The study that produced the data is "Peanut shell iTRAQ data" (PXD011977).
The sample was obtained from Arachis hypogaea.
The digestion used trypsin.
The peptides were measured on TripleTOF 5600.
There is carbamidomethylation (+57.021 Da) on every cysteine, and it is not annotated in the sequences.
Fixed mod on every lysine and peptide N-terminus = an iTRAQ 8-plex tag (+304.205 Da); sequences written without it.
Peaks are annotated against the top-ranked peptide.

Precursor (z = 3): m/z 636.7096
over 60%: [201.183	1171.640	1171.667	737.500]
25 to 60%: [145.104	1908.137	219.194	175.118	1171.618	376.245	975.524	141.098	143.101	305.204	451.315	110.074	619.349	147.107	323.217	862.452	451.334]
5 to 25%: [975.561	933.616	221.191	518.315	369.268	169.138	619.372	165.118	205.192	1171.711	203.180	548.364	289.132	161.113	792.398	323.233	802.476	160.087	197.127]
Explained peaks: y1 +R at 175.12, y4 +LVM at 518.32, y5 +T at 619.35, y8 +AGD at 862.45, y9 +I at 975.52, y11 +PV at 1171.64, b1 +K at 737.50, b3 +PV at 933.62, y2-NH3 at 289.13, parent at 1908.14
Candidate: KPVIAGDTLVMR
Estimated probability: 0.99
Modifications: only the fixed ones
Formula: C71[13C]14H150N22[15N]2O22S
Calculated monoisotopic mass: 1907.1488 Da
Error: -21.9 ppm
Explained intensity: 31%
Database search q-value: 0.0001
Measured neutral mass: 1907.107 Da
Order not fixed by the main ion series: P2-V3, A5-D7, L9-M11